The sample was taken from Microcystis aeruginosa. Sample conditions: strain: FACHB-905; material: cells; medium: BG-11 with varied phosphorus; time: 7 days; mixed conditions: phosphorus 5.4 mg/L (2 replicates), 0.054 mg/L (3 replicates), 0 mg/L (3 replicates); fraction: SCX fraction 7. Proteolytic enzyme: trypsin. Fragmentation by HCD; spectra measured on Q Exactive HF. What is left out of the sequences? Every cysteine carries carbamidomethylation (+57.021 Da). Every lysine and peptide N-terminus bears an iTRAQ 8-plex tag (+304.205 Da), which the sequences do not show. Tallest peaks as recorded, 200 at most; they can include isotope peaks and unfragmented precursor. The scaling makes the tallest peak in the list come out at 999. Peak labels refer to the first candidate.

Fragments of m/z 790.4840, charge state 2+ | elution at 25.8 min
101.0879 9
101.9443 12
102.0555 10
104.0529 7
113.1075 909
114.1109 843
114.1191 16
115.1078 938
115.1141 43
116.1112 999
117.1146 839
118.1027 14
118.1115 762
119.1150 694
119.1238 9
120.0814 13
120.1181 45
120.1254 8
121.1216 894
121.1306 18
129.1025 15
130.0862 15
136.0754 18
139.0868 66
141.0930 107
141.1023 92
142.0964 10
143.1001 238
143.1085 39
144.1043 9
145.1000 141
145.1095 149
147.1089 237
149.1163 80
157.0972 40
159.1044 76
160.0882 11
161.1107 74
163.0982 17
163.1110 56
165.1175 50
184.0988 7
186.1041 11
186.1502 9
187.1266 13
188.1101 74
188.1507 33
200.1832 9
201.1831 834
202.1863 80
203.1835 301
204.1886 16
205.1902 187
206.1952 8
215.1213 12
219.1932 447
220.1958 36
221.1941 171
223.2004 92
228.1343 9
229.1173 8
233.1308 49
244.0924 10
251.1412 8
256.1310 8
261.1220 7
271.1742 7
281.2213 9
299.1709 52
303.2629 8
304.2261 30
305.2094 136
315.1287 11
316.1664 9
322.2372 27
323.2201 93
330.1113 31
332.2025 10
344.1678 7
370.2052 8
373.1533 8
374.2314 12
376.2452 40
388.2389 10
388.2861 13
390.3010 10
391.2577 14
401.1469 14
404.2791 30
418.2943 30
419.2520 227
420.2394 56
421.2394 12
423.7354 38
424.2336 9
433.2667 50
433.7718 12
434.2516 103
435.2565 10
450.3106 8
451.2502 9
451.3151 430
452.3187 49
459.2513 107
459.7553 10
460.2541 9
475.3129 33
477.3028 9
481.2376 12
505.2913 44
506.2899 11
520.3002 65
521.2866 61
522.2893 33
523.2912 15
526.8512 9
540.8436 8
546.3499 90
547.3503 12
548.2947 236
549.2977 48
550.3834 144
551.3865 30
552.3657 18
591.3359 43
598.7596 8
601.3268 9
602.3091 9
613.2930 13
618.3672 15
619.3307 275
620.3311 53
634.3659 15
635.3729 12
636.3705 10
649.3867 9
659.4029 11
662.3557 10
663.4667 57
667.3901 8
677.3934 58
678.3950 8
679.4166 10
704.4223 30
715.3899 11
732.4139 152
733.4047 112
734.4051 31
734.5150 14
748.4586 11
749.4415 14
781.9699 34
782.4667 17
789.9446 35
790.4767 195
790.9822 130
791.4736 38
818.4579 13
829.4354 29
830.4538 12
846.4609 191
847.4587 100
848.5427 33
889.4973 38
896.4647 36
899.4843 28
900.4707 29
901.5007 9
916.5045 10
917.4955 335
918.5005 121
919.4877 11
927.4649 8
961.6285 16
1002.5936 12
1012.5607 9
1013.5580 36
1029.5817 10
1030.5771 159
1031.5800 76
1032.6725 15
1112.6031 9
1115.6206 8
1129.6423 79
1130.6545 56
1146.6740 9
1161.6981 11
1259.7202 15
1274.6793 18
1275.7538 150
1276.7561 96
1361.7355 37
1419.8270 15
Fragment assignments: 102.0555 immonium E, 113.1075 reporter, 114.1109 reporter, 114.1191 reporter, 115.1078 reporter, 115.1141 reporter, 116.1112 reporter, 117.1146 reporter, 118.1027 reporter, 118.1115 reporter, 119.1150 reporter, 120.1181 reporter, 121.1216 reporter, 299.1709 internal ALN, 305.2094 intact tag, 370.2052 internal ALNA, 391.2577 a1, 419.2520 b1, 451.3151 y1, 452.3187 y1 M+1, 520.3002 a2, 548.2947 b2, 549.2977 b2 M+1, 550.3834 y2, 551.3865 y2 M+1, 591.3359 a3, 601.3268 b3-H2O, 602.3091 b3-NH3, 619.3307 b3, 620.3311 b3 M+1, 663.4667 y3, 704.4223 a4, 715.3899 b4-NH3, 732.4139 b4, 781.9699 p-NH3++, 782.4667 p-NH3++ M+1, 790.4767 p++, 790.9822 p++ M+1, 818.4579 a5, 829.4354 b5-NH3, 846.4609 b5, 847.4587 b5 M+1, 848.5427 y5, 889.4973 a6, 899.4843 b6-H2O, 900.4707 b6-NH3, 917.4955 b6, 918.5005 b6 M+1, 961.6285 y6, 1012.5607 b7-H2O, 1013.5580 b7-NH3, 1030.5771 b7, 1031.5800 b7 M+1, 1032.6725 y7, 1129.6423 b8, 1130.6545 b8 M+1, 1161.6981 y8
Peptide call: NEALNAIVK
Certainty: almost certain
Lower-ranked matches: nothing close
Mods: only the fixed ones
Molecular formula: C56[13C]14H122N18[15N]2O20
Precursor error: -1.3 ppm
Intensity explained: 64%
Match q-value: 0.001
Protein match: DNA-directed RNA polymerase subunit beta (rpoB, B0JGK6)
Species: Microcystis aeruginosa
Neutral mass: 1578.953 Da
Residues whose order the peaks leave open: none